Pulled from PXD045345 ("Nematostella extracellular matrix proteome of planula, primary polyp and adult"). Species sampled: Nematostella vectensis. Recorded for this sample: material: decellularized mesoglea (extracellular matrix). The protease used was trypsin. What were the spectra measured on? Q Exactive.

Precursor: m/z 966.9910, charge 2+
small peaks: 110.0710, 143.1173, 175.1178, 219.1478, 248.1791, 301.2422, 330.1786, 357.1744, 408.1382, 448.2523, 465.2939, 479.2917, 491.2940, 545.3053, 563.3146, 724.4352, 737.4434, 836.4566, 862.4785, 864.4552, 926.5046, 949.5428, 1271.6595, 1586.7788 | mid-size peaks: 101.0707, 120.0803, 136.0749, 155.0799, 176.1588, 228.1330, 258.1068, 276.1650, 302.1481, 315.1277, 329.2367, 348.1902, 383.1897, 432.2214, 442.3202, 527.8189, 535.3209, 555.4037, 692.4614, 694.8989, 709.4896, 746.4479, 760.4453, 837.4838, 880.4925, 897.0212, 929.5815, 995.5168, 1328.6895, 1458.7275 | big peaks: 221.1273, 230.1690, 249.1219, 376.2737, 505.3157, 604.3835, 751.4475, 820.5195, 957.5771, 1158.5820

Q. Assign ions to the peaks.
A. {"101.0707": "imm. Q", "120.0803": "imm. F", "136.0749": "imm. Y", "221.1273": "a2", "228.1330": "internal-VQ", "230.1690": "whole tag", "249.1219": "b2", "258.1068": "internal-QE", "315.1277": "internal-QEG", "330.1786": "b3-H2O", "348.1902": "b3", "357.1744": "internal-VQE", "376.2737": "y1", "408.1382": "internal-YDE", "505.3157": "y2", "604.3835": "y3", "751.4475": "y4", "862.4785": "y5-H2O", "880.4925": "y5", "995.5168": "y6", "1158.5820": "y7", "1271.6595": "y8", "1328.6895": "y9"}

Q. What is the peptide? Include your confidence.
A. TFVQEGIYDEFVEK[+229.1629]
Match probability: 0.99

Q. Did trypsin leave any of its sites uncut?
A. Zero.

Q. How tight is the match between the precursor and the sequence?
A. The calculated value is m/z 966.9933, and the resulting error is -2.3 ppm.